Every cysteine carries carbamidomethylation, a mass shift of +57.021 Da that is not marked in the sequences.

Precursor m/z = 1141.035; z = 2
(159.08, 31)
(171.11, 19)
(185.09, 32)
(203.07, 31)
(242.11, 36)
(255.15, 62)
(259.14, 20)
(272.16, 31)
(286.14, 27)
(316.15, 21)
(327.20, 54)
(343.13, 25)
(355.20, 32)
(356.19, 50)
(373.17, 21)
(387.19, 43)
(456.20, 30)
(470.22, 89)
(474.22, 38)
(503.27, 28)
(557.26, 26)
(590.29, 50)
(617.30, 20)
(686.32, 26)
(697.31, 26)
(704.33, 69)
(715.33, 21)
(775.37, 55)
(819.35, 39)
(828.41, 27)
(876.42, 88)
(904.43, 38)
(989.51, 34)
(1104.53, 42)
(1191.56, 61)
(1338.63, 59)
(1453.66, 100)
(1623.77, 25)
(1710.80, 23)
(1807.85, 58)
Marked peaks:
* 255.15 = y2 +VH
* 356.19 = y3 +T
* 590.29 = y5 +SF
* 704.33 = y6 +N
* 775.37 = y7 +A
* 876.42 = y8 +T
* 989.51 = y9 +I
* 1104.53 = y10 +D
* 1191.56 = y11 +S
* 1338.63 = y12 +F
* 1453.66 = y13 +D
* 1623.77 = y15 +GI
* 1710.80 = y16 +S
* 1807.85 = y17 +P
* 904.43 = y17^2
* 159.08 = b2 +TG
* 272.16 = b3 +L
* 387.19 = b4 +D
* 474.22 = b5 +S
* 715.33 = b8 +PSG
* 828.41 = b9 +I
* 697.31 = b8-18
* 171.11 = internal GL
* 185.09 = internal SP
* 203.07 = internal DS
* 242.11 = internal PSG
* 286.14 = internal GLD
* 316.15 = internal LDS
* 355.20 = internal PSGI
* 373.17 = internal GLDS
* 470.22 = internal PSGID
* 617.30 = internal PSGIDF
Hits:
* TGLDSPSGIDFSDITANSFTVH, 99%
Elemental formula: C99H149N25O37 | Share of listed intensity explained: 85% | Backbone bonds with an ion: 18 of 21 | Order taken from the database: T1-G2, S18-F19, V21-H22

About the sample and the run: Taxon: Canis lupus familiaris. Cleaved with trypsin. MS/MS acquired on Q Exactive Plus.